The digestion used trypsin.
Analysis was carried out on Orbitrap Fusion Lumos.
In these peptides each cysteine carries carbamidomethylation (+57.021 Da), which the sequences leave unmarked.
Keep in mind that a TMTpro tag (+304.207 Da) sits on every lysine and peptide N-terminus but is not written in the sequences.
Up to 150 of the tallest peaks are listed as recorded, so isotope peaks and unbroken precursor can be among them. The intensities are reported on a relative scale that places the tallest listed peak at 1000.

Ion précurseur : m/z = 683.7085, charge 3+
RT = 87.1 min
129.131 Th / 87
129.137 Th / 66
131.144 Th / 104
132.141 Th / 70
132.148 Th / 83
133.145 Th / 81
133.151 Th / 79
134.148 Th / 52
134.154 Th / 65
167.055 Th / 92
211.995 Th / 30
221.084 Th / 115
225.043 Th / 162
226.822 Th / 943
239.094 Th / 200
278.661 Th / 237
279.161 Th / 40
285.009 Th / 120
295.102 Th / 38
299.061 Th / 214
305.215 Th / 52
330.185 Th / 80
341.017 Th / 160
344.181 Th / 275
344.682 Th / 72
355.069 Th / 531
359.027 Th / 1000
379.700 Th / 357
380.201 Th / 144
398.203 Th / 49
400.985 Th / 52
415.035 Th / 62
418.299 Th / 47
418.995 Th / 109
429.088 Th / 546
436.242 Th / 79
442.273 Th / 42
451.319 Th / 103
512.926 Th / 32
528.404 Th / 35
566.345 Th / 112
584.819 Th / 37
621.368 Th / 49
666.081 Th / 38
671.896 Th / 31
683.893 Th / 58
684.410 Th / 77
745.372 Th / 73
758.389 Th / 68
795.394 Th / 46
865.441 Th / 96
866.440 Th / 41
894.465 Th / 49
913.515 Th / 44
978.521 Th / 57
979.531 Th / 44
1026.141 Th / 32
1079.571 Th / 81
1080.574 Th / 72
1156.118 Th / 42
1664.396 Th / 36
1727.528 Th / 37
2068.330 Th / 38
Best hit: HNMALVTIEDLVAYR (confidence 99%)
Elemental formula: C85[13C]7H150N22[15N]2O26S
Precursor error: -0.6 ppm
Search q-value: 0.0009
Residues whose order the peaks leave open: E9-D10, L11-R15
Assigned peaks: b4²⁺ = 379.700; b3²⁺ = 344.181; b2²⁺ = 278.661; b4²⁺ 13C = 380.201; reporter ion = 131.144; y7 = 865.441; reporter ion = 129.131; reporter ion = 132.148; y9 = 1079.571; reporter ion = 133.145; reporter ion = 133.151; b5²⁺ = 436.242; y9 13C = 1080.574; b3²⁺ 13C = 344.682; reporter ion = 132.141; b4 = 758.389; reporter ion = 129.137; reporter ion = 134.154; y8 = 978.521; cleaved tag = 305.215; reporter ion = 134.148; y5 = 621.368; y8 13C = 979.531; b1 = 442.273; y7 13C = 866.440; b2²⁺ 13C = 279.161